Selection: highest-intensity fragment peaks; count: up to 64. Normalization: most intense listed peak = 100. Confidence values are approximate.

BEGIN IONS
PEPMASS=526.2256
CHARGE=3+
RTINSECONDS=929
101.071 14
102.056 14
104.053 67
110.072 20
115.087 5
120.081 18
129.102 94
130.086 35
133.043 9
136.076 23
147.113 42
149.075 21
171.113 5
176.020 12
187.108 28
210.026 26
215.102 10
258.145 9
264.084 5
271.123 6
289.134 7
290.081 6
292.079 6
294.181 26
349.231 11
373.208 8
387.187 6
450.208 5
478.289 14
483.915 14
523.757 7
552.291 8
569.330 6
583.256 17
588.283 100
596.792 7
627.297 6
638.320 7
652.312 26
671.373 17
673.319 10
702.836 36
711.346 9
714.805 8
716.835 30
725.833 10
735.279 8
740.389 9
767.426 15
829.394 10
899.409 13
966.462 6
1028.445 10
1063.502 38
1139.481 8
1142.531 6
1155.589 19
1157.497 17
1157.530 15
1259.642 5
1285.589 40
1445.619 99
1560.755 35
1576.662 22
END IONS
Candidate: MC[Carbamidomethyl]KEEGMKC[Carbamidomethyl]EFK
Confidence in the match: near certain, 99%
Other contenders: -
Mods: carbamidomethylation on C2 and carbamidomethylation on C9
Elemental formula: C64H105N17O21S4
Precursor error: -0.3 ppm
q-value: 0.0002
Species: Acanthamoeba castellanii
Order not fixed by the main ion series: C9-E10
What each peak is:
y1 147.113
y2 294.181
y4 583.256
y5 711.346
y7 899.409
y7++ 450.208
y8 1028.445
y9 1157.497
y10 1285.589
y11 1445.619
b2 292.079
b6 735.279
y1-H2O 129.102
y1-NH3 130.086
y9-H2O 1139.481
y11-NH3++ 714.805
a2 264.084
precursor 1576.662
int. KEE 387.187
imm E 102.056
imm M 104.053
imm F 120.081
imm C(cam) 133.043

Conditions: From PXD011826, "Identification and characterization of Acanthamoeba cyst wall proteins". This one is from Acanthamoeba castellanii str. Neff. Cysts bead-beaten, cyst walls purified on Percoll gradient and membrane filtration, reduced, alkylated, trypsin or chymotrypsin digestion; C18 nanoUPLC, 2-40% ACN gradient 40 or 90 min, Q Exactive or Q Exactive HF, data-dependent. Sample details: strain: Neff; material: purified mature cyst walls. The protein sample was treated with trypsin for digestion.